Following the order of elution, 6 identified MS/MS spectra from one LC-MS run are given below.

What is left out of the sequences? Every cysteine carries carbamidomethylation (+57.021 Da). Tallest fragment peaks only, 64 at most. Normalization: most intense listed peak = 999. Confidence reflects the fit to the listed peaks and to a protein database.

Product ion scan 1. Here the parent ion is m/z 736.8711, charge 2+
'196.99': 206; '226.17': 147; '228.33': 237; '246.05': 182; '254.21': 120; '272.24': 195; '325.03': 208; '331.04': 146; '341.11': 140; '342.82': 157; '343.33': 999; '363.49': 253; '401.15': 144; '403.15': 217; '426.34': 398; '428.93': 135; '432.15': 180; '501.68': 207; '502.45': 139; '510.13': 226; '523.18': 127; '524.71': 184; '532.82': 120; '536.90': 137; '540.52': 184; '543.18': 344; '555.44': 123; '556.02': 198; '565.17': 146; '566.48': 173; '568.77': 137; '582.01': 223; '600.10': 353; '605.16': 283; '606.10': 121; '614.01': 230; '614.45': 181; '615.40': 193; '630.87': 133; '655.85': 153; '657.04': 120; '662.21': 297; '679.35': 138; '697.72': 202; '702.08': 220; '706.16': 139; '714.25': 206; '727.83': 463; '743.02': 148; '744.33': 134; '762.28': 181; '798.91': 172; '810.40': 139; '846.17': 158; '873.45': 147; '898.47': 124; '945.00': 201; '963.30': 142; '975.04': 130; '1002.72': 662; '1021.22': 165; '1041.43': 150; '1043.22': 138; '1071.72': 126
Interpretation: RSAVENSEEQPVK (prob. 99%)
Monoisotopic mass: 1471.7267 Da | Organism: Mus musculus | Order not shown by the fragments: R1-S2, A3-E5, N6-S7, V12-K13
Identified fragments:
'196.99': 206 = none; '226.17': 147 = b2-H2O; '228.33': 237 = none; '246.05': 182 = y2; '254.21': 120 = none; '272.24': 195 = none; '325.03': 208 = none; '331.04': 146 = none; '341.11': 140 = none; '342.82': 157 = none; '343.33': 999 = y3; '363.49': 253 = none; '401.15': 144 = none; '403.15': 217 = none; '426.34': 398 = none; '428.93': 135 = none; '432.15': 180 = none; '501.68': 207 = none; '502.45': 139 = none; '510.13': 226 = none; '523.18': 127 = none; '524.71': 184 = none; '532.82': 120 = none; '536.90': 137 = none; '540.52': 184 = none; '543.18': 344 = b5; '555.44': 123 = none; '556.02': 198 = none; '565.17': 146 = none; '566.48': 173 = none; '568.77': 137 = none; '582.01': 223 = none; '600.10': 353 = y5; '605.16': 283 = none; '606.10': 121 = none; '614.01': 230 = none; '614.45': 181 = none; '615.40': 193 = y11++; '630.87': 133 = none; '655.85': 153 = none; '657.04': 120 = none; '662.21': 297 = none; '679.35': 138 = none; '697.72': 202 = none; '702.08': 220 = none; '706.16': 139 = none; '714.25': 206 = none; '727.83': 463 = prec-H2O++; '743.02': 148 = none; '744.33': 134 = b7; '762.28': 181 = none; '798.91': 172 = none; '810.40': 139 = none; '846.17': 158 = none; '873.45': 147 = b8; '898.47': 124 = none; '945.00': 201 = none; '963.30': 142 = none; '975.04': 130 = none; '1002.72': 662 = b9; '1021.22': 165 = none; '1041.43': 150 = none; '1043.22': 138 = none; '1071.72': 126 = none

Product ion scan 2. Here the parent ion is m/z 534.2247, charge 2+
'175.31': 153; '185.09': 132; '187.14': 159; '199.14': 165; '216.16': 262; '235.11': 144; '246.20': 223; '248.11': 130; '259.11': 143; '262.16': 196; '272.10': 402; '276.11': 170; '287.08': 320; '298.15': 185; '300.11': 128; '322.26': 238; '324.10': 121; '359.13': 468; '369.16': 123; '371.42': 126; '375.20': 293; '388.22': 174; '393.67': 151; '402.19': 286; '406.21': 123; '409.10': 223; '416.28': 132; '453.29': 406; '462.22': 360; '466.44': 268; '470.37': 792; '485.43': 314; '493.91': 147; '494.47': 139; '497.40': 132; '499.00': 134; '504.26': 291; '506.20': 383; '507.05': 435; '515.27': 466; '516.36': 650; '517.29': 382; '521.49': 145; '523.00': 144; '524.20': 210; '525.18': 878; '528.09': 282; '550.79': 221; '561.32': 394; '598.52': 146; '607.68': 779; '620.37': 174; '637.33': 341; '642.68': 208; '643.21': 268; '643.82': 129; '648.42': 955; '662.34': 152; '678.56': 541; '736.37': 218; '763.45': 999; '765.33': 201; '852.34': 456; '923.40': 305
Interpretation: GSCDSGELSR (prob. 99%)
Monoisotopic mass: 1066.4349 Da | Organism: Mus musculus | Order not shown by the fragments: S9-R10
Identified fragments:
'175.31': 153 = none; '185.09': 132 = none; '187.14': 159 = none; '199.14': 165 = none; '216.16': 262 = none; '235.11': 144 = none; '246.20': 223 = none; '248.11': 130 = none; '259.11': 143 = none; '262.16': 196 = y2; '272.10': 402 = none; '276.11': 170 = none; '287.08': 320 = b3-H2O; '298.15': 185 = none; '300.11': 128 = none; '322.26': 238 = none; '324.10': 121 = none; '359.13': 468 = none; '369.16': 123 = none; '371.42': 126 = none; '375.20': 293 = y3; '388.22': 174 = none; '393.67': 151 = none; '402.19': 286 = b4-H2O; '406.21': 123 = none; '409.10': 223 = none; '416.28': 132 = none; '453.29': 406 = none; '462.22': 360 = y8++; '466.44': 268 = none; '470.37': 792 = none; '485.43': 314 = none; '493.91': 147 = none; '494.47': 139 = none; '497.40': 132 = none; '499.00': 134 = none; '504.26': 291 = y4; '506.20': 383 = y9++; '507.05': 435 = b5; '515.27': 466 = none; '516.36': 650 = none; '517.29': 382 = none; '521.49': 145 = none; '523.00': 144 = none; '524.20': 210 = none; '525.18': 878 = prec-H2O++; '528.09': 282 = none; '550.79': 221 = none; '561.32': 394 = y5; '598.52': 146 = none; '607.68': 779 = none; '620.37': 174 = none; '637.33': 341 = none; '642.68': 208 = none; '643.21': 268 = none; '643.82': 129 = none; '648.42': 955 = y6; '662.34': 152 = none; '678.56': 541 = none; '736.37': 218 = none; '763.45': 999 = y7; '765.33': 201 = none; '852.34': 456 = none; '923.40': 305 = y8

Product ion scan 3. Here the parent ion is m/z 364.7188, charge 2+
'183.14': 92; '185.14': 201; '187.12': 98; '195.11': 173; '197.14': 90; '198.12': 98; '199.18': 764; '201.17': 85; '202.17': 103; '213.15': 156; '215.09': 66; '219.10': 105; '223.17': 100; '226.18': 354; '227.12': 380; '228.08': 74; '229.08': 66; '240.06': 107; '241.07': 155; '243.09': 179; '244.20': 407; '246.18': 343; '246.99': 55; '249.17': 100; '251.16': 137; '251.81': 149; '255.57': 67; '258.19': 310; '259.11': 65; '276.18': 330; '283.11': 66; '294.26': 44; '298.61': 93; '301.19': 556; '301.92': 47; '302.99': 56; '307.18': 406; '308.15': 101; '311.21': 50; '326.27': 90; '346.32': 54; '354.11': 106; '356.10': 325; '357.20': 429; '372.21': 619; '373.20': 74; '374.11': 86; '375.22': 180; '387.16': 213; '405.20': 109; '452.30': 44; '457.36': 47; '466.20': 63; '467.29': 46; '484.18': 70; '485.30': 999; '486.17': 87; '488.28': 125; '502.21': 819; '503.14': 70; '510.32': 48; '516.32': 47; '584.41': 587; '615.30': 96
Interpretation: GSVLAGPK (prob. 99%)
Monoisotopic mass: 727.4228 Da | Organism: Mus musculus | Order not shown by the fragments: G1-S2, P7-K8
Identified fragments:
'183.14': 92 = none; '185.14': 201 = none; '187.12': 98 = none; '195.11': 173 = none; '197.14': 90 = none; '198.12': 98 = none; '199.18': 764 = none; '201.17': 85 = none; '202.17': 103 = none; '213.15': 156 = none; '215.09': 66 = none; '219.10': 105 = none; '223.17': 100 = none; '226.18': 354 = y2-H2O or b3-H2O; '227.12': 380 = none; '228.08': 74 = none; '229.08': 66 = none; '240.06': 107 = none; '241.07': 155 = none; '243.09': 179 = none; '244.20': 407 = y2; '246.18': 343 = none; '246.99': 55 = none; '249.17': 100 = none; '251.16': 137 = none; '251.81': 149 = none; '255.57': 67 = none; '258.19': 310 = none; '259.11': 65 = none; '276.18': 330 = none; '283.11': 66 = y3-H2O; '294.26': 44 = none; '298.61': 93 = none; '301.19': 556 = y3; '301.92': 47 = none; '302.99': 56 = none; '307.18': 406 = none; '308.15': 101 = none; '311.21': 50 = none; '326.27': 90 = none; '346.32': 54 = none; '354.11': 106 = none; '356.10': 325 = prec-H2O++; '357.20': 429 = b4; '372.21': 619 = y4; '373.20': 74 = y4 isotope; '374.11': 86 = none; '375.22': 180 = none; '387.16': 213 = none; '405.20': 109 = none; '452.30': 44 = none; '457.36': 47 = none; '466.20': 63 = none; '467.29': 46 = none; '484.18': 70 = none; '485.30': 999 = y5; '486.17': 87 = y5 isotope; '488.28': 125 = none; '502.21': 819 = none; '503.14': 70 = none; '510.32': 48 = none; '516.32': 47 = none; '584.41': 587 = y6; '615.30': 96 = none

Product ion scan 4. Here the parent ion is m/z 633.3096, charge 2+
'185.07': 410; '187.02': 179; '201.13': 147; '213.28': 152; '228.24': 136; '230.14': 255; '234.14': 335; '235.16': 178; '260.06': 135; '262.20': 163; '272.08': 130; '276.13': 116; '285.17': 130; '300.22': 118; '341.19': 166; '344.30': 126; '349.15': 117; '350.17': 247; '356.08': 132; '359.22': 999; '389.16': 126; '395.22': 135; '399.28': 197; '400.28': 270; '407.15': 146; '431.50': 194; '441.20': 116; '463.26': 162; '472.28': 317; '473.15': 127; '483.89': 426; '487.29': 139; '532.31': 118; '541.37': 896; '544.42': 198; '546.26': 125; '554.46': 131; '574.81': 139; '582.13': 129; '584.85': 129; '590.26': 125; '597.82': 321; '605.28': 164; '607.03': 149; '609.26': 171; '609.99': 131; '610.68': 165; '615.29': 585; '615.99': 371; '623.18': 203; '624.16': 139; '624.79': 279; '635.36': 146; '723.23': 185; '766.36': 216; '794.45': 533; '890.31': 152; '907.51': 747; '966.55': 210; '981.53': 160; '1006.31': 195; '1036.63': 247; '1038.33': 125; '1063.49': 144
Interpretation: ALDNDQHLPDK (prob. 99%)
Monoisotopic mass: 1264.6048 Da | Organism: Mus musculus | Order not shown by the fragments: N4-Q6, D10-K11
Identified fragments:
'185.07': 410 = b2; '187.02': 179 = none; '201.13': 147 = none; '213.28': 152 = none; '228.24': 136 = none; '230.14': 255 = none; '234.14': 335 = none; '235.16': 178 = none; '260.06': 135 = none; '262.20': 163 = y2; '272.08': 130 = none; '276.13': 116 = none; '285.17': 130 = none; '300.22': 118 = b3; '341.19': 166 = y3-H2O; '344.30': 126 = none; '349.15': 117 = none; '350.17': 247 = none; '356.08': 132 = none; '359.22': 999 = y3; '389.16': 126 = none; '395.22': 135 = none; '399.28': 197 = none; '400.28': 270 = none; '407.15': 146 = none; '431.50': 194 = none; '441.20': 116 = none; '463.26': 162 = none; '472.28': 317 = y4; '473.15': 127 = y4 isotope; '483.89': 426 = y8++; '487.29': 139 = none; '532.31': 118 = none; '541.37': 896 = y9++; '544.42': 198 = none; '546.26': 125 = none; '554.46': 131 = none; '574.81': 139 = none; '582.13': 129 = none; '584.85': 129 = none; '590.26': 125 = none; '597.82': 321 = y10++; '605.28': 164 = none; '607.03': 149 = none; '609.26': 171 = y5; '609.99': 131 = none; '610.68': 165 = none; '615.29': 585 = none; '615.99': 371 = none; '623.18': 203 = none; '624.16': 139 = none; '624.79': 279 = none; '635.36': 146 = none; '723.23': 185 = none; '766.36': 216 = none; '794.45': 533 = b7; '890.31': 152 = none; '907.51': 747 = b8; '966.55': 210 = y8; '981.53': 160 = none; '1006.31': 195 = none; '1036.63': 247 = none; '1038.33': 125 = none; '1063.49': 144 = y9-H2O

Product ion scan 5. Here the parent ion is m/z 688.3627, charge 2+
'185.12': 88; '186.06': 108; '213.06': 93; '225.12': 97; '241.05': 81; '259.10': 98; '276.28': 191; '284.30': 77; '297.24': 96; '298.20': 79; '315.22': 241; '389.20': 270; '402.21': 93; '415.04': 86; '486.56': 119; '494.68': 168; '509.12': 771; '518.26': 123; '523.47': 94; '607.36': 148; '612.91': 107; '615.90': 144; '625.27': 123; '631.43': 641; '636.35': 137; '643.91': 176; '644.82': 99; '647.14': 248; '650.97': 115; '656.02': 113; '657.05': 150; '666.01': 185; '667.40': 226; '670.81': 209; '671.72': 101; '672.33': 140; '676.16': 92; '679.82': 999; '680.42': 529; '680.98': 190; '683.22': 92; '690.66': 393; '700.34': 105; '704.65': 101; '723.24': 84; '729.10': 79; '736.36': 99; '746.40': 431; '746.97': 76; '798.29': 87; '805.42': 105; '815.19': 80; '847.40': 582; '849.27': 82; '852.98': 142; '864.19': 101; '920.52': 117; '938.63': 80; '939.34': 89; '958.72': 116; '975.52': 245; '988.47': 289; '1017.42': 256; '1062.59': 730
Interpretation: KGESQTNIEITR (prob. 99%)
Monoisotopic mass: 1374.7103 Da | Organism: Mus musculus | Order not shown by the fragments: K1-G2, Q5-I8, T11-R12
Identified fragments:
'185.12': 88 = none; '186.06': 108 = b2; '213.06': 93 = none; '225.12': 97 = none; '241.05': 81 = none; '259.10': 98 = y2-NH3; '276.28': 191 = y2; '284.30': 77 = none; '297.24': 96 = b3-H2O; '298.20': 79 = none; '315.22': 241 = b3; '389.20': 270 = y3; '402.21': 93 = b4; '415.04': 86 = none; '486.56': 119 = none; '494.68': 168 = none; '509.12': 771 = none; '518.26': 123 = y4; '523.47': 94 = none; '607.36': 148 = none; '612.91': 107 = none; '615.90': 144 = none; '625.27': 123 = none; '631.43': 641 = y5 or b6; '636.35': 137 = none; '643.91': 176 = none; '644.82': 99 = none; '647.14': 248 = none; '650.97': 115 = none; '656.02': 113 = none; '657.05': 150 = none; '666.01': 185 = none; '667.40': 226 = none; '670.81': 209 = none; '671.72': 101 = none; '672.33': 140 = none; '676.16': 92 = none; '679.82': 999 = prec-H2O++; '680.42': 529 = none; '680.98': 190 = none; '683.22': 92 = none; '690.66': 393 = none; '700.34': 105 = none; '704.65': 101 = none; '723.24': 84 = none; '729.10': 79 = none; '736.36': 99 = none; '746.40': 431 = none; '746.97': 76 = none; '798.29': 87 = none; '805.42': 105 = none; '815.19': 80 = none; '847.40': 582 = none; '849.27': 82 = none; '852.98': 142 = none; '864.19': 101 = none; '920.52': 117 = none; '938.63': 80 = none; '939.34': 89 = none; '958.72': 116 = none; '975.52': 245 = none; '988.47': 289 = none; '1017.42': 256 = none; '1062.59': 730 = none

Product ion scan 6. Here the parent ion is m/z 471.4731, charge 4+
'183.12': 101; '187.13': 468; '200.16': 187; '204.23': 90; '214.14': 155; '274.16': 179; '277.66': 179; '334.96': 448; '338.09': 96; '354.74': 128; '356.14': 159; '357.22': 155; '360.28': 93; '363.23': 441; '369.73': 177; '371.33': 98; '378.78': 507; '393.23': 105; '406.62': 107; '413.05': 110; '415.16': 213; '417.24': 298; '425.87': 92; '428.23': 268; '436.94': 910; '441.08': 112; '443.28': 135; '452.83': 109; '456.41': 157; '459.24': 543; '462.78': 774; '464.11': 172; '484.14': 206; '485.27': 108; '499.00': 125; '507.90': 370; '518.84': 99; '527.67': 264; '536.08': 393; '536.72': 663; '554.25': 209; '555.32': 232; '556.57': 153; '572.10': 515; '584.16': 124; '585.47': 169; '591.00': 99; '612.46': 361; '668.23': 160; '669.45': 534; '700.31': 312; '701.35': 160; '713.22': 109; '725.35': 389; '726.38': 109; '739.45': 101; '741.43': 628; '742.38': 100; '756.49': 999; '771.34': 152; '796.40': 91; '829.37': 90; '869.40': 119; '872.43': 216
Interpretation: AFHGAAGEAGAAFGNHGANR (prob. 99%)
Monoisotopic mass: 1881.8619 Da | Organism: Mus musculus | Order not shown by the fragments: A1-H3, G4-A5, A18-R20
Identified fragments:
'183.12': 101 = none; '187.13': 468 = none; '200.16': 187 = none; '204.23': 90 = none; '214.14': 155 = none; '274.16': 179 = none; '277.66': 179 = none; '334.96': 448 = none; '338.09': 96 = none; '354.74': 128 = none; '356.14': 159 = b3; '357.22': 155 = none; '360.28': 93 = y3; '363.23': 441 = y7++; '369.73': 177 = none; '371.33': 98 = b8++; '378.78': 507 = none; '393.23': 105 = none; '406.62': 107 = none; '413.05': 110 = none; '415.16': 213 = none; '417.24': 298 = y4; '425.87': 92 = none; '428.23': 268 = none; '436.94': 910 = y8++; '441.08': 112 = none; '443.28': 135 = none; '452.83': 109 = none; '456.41': 157 = none; '459.24': 543 = none; '462.78': 774 = none; '464.11': 172 = none; '484.14': 206 = none; '485.27': 108 = none; '499.00': 125 = none; '507.90': 370 = y10++; '518.84': 99 = none; '527.67': 264 = none; '536.08': 393 = none; '536.72': 663 = y11++; '554.25': 209 = y5; '555.32': 232 = b6; '556.57': 153 = none; '572.10': 515 = y12++; '584.16': 124 = none; '585.47': 169 = none; '591.00': 99 = none; '612.46': 361 = b7; '668.23': 160 = y6; '669.45': 534 = none; '700.31': 312 = y15++; '701.35': 160 = none; '713.22': 109 = none; '725.35': 389 = y7; '726.38': 109 = y7 isotope; '739.45': 101 = none; '741.43': 628 = b8; '742.38': 100 = b8 isotope; '756.49': 999 = none; '771.34': 152 = none; '796.40': 91 = none; '829.37': 90 = none; '869.40': 119 = b10; '872.43': 216 = y8

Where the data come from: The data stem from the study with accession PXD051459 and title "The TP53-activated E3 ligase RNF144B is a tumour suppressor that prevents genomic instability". Origin (species): Mus musculus. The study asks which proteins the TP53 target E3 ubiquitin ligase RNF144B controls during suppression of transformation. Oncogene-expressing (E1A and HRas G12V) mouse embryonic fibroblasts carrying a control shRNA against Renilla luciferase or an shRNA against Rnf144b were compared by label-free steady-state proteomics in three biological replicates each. Sample conditions: material: oncogene-expressing (E1A, HRas G12V) mouse embryonic fibroblasts; genotype: control shRNA (Renilla); medium: DMEM with 10% FBS. For digestion, trypsin was used. Run on Orbitrap Eclipse, fragmented with HCD. Fragment masses are of low resolution, good to about 0.5 m/z.